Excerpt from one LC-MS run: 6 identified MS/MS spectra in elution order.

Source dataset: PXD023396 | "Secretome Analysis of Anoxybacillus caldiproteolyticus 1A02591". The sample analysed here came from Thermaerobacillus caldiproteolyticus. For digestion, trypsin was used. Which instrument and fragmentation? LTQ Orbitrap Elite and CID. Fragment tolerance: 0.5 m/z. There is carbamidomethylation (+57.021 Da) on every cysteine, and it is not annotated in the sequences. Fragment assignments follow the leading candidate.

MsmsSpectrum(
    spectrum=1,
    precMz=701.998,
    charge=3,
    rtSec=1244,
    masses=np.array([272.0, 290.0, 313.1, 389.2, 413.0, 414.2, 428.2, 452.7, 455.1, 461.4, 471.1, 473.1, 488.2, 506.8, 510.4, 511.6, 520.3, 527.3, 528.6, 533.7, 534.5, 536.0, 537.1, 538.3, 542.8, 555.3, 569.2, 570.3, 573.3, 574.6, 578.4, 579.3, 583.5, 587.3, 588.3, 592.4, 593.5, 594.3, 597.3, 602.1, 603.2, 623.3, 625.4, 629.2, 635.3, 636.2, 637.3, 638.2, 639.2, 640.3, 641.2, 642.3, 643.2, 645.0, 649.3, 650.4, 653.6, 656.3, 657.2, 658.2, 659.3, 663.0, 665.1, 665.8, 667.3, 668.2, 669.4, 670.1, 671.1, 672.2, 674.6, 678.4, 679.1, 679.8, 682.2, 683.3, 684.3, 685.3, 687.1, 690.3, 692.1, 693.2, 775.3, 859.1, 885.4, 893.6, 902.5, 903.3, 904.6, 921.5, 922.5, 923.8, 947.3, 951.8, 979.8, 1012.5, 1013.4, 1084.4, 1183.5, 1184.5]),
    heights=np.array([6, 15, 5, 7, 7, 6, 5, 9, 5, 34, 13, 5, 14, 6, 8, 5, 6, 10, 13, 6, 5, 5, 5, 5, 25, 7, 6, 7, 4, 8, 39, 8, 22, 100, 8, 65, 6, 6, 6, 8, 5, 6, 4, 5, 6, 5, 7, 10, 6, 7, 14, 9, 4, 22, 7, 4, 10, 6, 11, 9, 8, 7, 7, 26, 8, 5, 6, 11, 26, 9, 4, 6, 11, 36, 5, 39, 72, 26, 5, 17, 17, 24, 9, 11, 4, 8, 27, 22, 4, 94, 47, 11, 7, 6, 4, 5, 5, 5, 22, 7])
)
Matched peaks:
597.3,y6
921.5,y9 +PQV
461.4,y9++
665.8,y13++
859.1,y17++
902.5,y18++ +S
645.0,y19+++ +K
683.3,y20+++ +D
775.3,b8
947.3,b10 +GD
1084.4,b11 +H
542.8,b11++
1183.5,b12 +V
592.4,b12++
641.2,b13++ +P
653.6,b20+++
678.4,y7-H2O
893.6,y18-H2O++
583.5,b12-H2O++
922.5,y9 isotope
1184.5,b12 isotope
ID: GDKSGNTDGDHVPQVQAGHGK
Probability: 99%
Calculated monoisotopic mass: 2102.9730 Da; Share of listed intensity explained: 37%; Bond coverage: 11 of 20; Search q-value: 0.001; Species: Thermaerobacillus caldiproteolyticus

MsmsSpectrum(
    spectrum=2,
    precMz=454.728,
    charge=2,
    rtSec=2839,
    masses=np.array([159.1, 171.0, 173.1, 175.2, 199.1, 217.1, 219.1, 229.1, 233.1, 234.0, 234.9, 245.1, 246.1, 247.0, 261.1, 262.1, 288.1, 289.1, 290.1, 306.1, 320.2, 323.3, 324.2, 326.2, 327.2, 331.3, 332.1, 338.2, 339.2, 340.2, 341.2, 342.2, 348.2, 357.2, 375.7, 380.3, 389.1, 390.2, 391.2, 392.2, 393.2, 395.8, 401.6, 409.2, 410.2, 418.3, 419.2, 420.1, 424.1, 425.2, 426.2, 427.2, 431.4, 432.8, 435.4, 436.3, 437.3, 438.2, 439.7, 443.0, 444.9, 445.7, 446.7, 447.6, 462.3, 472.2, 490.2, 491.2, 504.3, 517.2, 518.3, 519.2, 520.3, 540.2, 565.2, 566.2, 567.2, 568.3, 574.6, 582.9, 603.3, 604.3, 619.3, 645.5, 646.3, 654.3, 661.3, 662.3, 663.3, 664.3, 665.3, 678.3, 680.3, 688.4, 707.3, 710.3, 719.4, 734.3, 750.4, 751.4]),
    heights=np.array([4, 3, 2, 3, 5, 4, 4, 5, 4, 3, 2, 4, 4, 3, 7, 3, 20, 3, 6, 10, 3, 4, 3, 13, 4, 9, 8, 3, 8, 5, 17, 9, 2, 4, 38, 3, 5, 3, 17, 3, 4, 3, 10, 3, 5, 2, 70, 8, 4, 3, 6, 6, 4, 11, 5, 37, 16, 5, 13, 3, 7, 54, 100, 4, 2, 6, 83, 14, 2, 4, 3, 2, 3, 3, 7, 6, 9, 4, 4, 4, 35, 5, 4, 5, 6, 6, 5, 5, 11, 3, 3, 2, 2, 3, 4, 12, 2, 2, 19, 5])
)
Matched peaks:
290.1,y2 +DR
490.2,y4 +AE
603.3,y5 +L
750.4,y6 +F
375.7,y6++
159.1,b2 +AS
306.1,b3 +F
619.3,b6 +LAE
734.3,b7 +D
288.1,b3-H2O
391.2,a4
419.2,y3 or b4
445.7,p-H2O++
446.7,p-NH3++
491.2,y4 isotope
604.3,y5 isotope
751.4,y6 isotope
ID: ASFLAEDR
Probability: 99%
Calculated monoisotopic mass: 907.4399 Da; Share of listed intensity explained: 52%; Bond coverage: 5 of 7; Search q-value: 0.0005; Species: Thermaerobacillus caldiproteolyticus

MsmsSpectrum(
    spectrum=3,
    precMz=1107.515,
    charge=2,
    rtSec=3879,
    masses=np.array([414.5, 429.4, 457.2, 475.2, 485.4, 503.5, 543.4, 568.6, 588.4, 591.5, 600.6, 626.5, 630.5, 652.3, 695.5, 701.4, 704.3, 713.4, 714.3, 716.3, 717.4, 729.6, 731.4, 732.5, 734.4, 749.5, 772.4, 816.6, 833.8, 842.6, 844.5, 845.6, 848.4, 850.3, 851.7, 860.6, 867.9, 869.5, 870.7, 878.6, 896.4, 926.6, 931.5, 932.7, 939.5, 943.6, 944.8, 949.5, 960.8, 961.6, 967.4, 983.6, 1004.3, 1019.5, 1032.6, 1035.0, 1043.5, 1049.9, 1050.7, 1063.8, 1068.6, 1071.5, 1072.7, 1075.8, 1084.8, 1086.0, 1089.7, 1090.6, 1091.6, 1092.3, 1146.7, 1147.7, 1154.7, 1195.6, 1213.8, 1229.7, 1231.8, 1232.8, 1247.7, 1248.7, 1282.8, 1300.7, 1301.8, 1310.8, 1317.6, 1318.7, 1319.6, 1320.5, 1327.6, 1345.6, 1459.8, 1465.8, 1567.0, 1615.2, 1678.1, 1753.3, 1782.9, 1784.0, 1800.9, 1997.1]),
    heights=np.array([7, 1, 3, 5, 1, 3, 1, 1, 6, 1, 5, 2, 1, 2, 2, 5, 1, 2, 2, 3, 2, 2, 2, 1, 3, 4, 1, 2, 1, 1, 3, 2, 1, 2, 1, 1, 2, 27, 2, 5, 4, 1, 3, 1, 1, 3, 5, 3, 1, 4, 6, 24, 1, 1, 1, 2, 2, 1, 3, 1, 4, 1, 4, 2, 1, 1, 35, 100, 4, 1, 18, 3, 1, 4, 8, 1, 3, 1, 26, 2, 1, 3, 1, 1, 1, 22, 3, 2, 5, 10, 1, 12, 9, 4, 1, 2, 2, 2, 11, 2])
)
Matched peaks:
414.5,y4
701.4,y7 +TGE
869.5,y9 +PA
983.6,y10 +N
1146.7,y11 +Y
1247.7,y12 +T
1318.7,y13 +A
1465.8,y14 +F
1567.0,y15 +T
749.5,b8
896.4,b9 +F
967.4,b10 +A
1068.6,b11 +T
1231.8,b12 +Y
1345.6,b13 +N
1800.9,b18
1300.7,y13-H2O
949.5,b10-H2O
1327.6,b13-H2O
1782.9,b18-H2O
870.7,y9 isotope
1147.7,y11 isotope
1232.8,b12 isotope
1248.7,y12 isotope
1319.6,y13 isotope
1784.0,b18-H2O isotope
ID: AESSSGETFATYNPATGEPVAK
Probability: 99%
Calculated monoisotopic mass: 2213.0124 Da; Share of listed intensity explained: 43%; Bond coverage: 9 of 21; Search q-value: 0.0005; Species: Thermaerobacillus caldiproteolyticus

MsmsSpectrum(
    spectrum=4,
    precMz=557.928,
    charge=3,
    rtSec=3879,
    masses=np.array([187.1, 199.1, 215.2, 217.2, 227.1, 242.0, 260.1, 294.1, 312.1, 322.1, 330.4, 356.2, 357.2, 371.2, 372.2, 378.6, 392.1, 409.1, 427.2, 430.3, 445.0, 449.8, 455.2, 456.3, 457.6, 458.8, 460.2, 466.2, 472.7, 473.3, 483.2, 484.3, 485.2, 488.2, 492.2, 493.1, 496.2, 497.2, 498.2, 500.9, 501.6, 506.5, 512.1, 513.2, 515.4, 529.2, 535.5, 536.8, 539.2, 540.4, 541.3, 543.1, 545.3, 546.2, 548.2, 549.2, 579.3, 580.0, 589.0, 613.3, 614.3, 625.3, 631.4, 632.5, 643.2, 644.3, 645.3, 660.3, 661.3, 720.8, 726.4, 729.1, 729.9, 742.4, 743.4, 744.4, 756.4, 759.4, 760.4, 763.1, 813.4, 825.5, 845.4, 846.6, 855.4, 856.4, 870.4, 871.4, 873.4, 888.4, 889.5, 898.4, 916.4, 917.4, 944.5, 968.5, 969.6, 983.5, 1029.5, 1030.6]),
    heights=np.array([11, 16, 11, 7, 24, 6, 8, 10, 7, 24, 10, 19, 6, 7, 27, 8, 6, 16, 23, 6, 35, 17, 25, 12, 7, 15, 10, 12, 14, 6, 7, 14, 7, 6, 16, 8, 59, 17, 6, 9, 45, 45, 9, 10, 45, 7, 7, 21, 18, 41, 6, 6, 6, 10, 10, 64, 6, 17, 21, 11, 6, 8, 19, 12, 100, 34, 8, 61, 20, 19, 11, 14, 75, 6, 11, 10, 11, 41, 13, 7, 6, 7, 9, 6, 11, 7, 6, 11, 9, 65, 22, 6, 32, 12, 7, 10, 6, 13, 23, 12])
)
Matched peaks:
294.1,y2 +M[+15.9949]K
409.1,y3 +D
496.2,y4 +S
643.2,y5 +F
756.4,y6 +L
813.4,y7 +G
579.3,y11++
215.2,b2 +TI
430.3,b8++
916.4,b9 +G
458.8,b9++
589.0,b11++ +LF
392.1,y3-NH3
898.4,b9-H2O
187.1,a2
322.1,b6++ or y5++
515.4,y9++ or b10++
625.3,b6-H2O or y5-H2O
1029.5,b10 or y9
497.2,y4 isotope
644.3,y5 isotope
917.4,b9 isotope
ID: TIYHAGDTGLFSDM[+15.9949]K
Probability: 99%
Calculated monoisotopic mass: 1670.7610 Da; Share of listed intensity explained: 28%; Bond coverage: 8 of 14; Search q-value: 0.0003; Species: Thermaerobacillus caldiproteolyticus

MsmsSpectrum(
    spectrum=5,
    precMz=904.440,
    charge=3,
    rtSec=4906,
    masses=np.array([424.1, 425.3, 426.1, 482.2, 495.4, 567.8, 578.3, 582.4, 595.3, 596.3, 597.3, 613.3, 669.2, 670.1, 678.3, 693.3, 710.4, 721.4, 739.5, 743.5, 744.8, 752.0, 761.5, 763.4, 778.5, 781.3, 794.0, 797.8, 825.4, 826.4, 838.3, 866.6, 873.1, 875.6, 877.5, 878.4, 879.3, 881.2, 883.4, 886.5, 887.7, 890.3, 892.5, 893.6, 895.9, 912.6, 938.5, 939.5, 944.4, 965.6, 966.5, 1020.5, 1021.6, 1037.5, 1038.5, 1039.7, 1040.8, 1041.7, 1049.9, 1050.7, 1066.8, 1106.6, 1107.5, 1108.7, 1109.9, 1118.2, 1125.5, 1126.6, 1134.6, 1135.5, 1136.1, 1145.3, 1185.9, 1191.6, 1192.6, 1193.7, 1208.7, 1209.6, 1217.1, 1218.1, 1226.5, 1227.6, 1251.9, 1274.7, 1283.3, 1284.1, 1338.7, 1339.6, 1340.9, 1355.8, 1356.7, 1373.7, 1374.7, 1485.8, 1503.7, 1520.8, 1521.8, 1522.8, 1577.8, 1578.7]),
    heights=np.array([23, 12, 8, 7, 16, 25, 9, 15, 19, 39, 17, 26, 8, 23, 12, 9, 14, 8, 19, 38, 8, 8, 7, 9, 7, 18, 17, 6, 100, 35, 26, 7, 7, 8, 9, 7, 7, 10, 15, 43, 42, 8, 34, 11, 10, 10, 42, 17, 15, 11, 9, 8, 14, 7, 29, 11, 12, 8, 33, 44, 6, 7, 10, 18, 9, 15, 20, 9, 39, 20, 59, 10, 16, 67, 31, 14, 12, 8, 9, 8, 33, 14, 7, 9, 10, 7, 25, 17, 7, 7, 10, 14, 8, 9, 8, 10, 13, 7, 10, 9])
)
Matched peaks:
424.1,y3 +YNK
582.4,y5 +SA
825.4,y7 +DQ
938.5,y8 +I
1037.5,y9 +V
1134.6,y10 +P
567.8,y10++
1191.6,y11 +G
1338.7,y12 +M[+15.9949]
670.1,y12++
1485.8,y13 +F
743.5,y13++
794.0,y14++ +T
1049.9,y19++
613.3,b6
1038.5,b10
1125.5,b11 +S
1373.7,b13 +TF
1520.8,b14 +M[+15.9949]
1577.8,b15 +G
482.2,b5-NH3
595.3,b6-H2O
763.4,b8-H2O
1355.8,b13-H2O
678.3,b13-H2O++
1503.7,b14-NH3
752.0,b14-H2O++
1217.1,b23-H2O++
596.3,y11++ or b6-NH3
693.3,b7-NH3 or y6-NH3
710.4,b7 or y6
892.5,b9-H2O or y16-H2O++
1107.5,y20++ or b11-H2O
1226.5,b23++ or b12
1283.3,b24++ or y24-H2O++
826.4,y7 isotope
939.5,y8 isotope
1039.7,b10 isotope
1126.6,b11 isotope
1135.5,y10 isotope
1192.6,y11 isotope
1339.6,y12 isotope
1374.7,b13 isotope
1578.7,b15 isotope
ID: QLTVGNPAEQSTFM[+15.9949]GPVIDQSAYNK
Probability: 99%
Calculated monoisotopic mass: 2710.2908 Da; Share of listed intensity explained: 56%; Bond coverage: 12 of 24; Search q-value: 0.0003; Species: Thermaerobacillus caldiproteolyticus

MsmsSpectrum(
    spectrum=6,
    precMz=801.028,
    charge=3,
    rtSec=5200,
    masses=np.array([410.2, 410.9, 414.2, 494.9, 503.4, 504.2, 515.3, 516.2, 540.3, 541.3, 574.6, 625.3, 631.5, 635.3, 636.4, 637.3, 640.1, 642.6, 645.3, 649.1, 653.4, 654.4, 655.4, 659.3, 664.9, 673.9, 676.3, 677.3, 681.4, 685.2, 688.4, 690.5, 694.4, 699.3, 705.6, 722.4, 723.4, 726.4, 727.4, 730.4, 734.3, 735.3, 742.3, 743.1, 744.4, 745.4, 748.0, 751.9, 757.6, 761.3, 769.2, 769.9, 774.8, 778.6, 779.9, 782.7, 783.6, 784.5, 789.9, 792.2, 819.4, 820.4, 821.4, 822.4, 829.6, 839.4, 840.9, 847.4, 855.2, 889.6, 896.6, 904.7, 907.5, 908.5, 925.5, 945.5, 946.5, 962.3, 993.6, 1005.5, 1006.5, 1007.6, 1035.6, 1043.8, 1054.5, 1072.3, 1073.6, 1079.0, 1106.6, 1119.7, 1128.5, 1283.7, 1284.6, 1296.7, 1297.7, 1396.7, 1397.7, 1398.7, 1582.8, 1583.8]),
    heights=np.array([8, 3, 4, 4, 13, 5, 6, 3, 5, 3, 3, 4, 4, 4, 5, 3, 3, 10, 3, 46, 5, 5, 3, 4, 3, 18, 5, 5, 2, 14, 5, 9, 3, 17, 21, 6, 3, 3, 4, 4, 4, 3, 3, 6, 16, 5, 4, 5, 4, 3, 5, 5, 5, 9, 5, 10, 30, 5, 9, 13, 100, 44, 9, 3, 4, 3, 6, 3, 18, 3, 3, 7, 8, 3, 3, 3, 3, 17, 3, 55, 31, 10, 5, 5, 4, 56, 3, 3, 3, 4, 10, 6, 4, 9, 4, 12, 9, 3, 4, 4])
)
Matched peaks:
635.3,y5
722.4,y6 +S
819.4,y7 +P
410.2,y7++
1005.5,y8 +W
503.4,y8++
748.0,y12++
829.6,y13++ +Y
993.6,y16++ +NDV
645.3,b6
744.4,b7 +V
907.5,b8 +Y
1054.5,b9 +F
1283.7,b11 +ND
642.6,b11++
1396.7,b12 +I
699.3,b12++
1582.8,b13 +W
792.2,b13++
726.4,b7-H2O
782.7,b13-H2O++
723.4,y6 isotope
745.4,b7 isotope
820.4,y7 isotope
908.5,b8 isotope
1006.5,y8 isotope
1284.6,b11 isotope
1397.7,b12 isotope
1583.8,b13 isotope
ID: DKDGNDVYFNDIWPSMEEVK
Probability: 99%
Calculated monoisotopic mass: 2400.0580 Da; Share of listed intensity explained: 44%; Bond coverage: 10 of 19; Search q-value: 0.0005; Species: Thermaerobacillus caldiproteolyticus